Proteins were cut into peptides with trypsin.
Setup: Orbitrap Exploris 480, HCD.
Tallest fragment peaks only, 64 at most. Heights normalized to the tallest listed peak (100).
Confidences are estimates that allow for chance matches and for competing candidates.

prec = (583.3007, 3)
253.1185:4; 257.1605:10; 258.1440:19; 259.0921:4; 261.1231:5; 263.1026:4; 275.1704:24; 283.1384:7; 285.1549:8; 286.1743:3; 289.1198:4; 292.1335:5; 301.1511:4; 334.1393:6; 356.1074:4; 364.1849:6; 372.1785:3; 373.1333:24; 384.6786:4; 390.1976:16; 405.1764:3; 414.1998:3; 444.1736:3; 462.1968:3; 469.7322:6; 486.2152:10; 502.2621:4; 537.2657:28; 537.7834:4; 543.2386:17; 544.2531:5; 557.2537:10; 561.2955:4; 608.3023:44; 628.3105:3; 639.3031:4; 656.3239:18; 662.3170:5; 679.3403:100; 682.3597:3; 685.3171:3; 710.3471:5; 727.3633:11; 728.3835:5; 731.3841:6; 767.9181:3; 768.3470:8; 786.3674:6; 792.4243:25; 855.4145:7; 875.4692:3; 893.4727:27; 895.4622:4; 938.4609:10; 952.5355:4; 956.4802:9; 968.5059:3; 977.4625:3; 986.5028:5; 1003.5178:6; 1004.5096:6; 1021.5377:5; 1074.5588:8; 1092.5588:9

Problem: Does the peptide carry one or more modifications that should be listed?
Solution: No, nothing to report.

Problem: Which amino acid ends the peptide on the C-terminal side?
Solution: K (lysine).

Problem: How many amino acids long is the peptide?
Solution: Number of residues: 16.

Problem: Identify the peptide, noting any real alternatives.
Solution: AVNEEIAQTLAAFDQK
Confidence: high, 99%

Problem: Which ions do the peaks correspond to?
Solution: 275.17 -> y2 | 390.20 -> y3 | 537.27 -> y4 | 608.30 -> y5 | 679.34 -> y6 | 792.42 -> y7 | 893.47 -> y8 | 1021.54 -> y9 | 1092.56 -> y10 | 285.15 -> b3 | 414.20 -> b4 | 543.24 -> b5 | 656.32 -> b6 | 727.36 -> b7 | 855.41 -> b8 | 258.14 -> y2-NH3 | 662.32 -> y6-NH3 | 875.47 -> y8-H2O | 1003.52 -> y9-H2O | 1004.51 -> y9-NH3 | 502.26 -> y9-H2O^2 | 1074.56 -> y10-H2O | 537.78 -> y10-H2O^2 | 639.30 -> b6-NH3 | 938.46 -> b9-H2O | 257.16 -> a3 | 259.09 -> internal EE | 263.10 -> internal FD | 283.14 -> internal AQT-H2O | 286.17 -> internal TLA | 301.15 -> internal AQT | 334.14 -> internal AFD | 372.18 -> internal EEI | 373.13 -> internal NEE | 405.18 -> internal AAFD | 462.20 -> internal AFDQ | 486.22 -> internal NEEI

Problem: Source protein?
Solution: adenosine deaminase (BHS09_07510, A0AAE6FXB9), residues 363 to 378 (shared; other genes: 1).

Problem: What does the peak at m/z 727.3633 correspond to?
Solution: The ion b7 accounts for m/z 727.3633: the first 7 residues (AVNEEIA), charge 1+.

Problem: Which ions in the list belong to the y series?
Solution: y2, y3, y4, y5, y6, y7, y8, y9 and y10.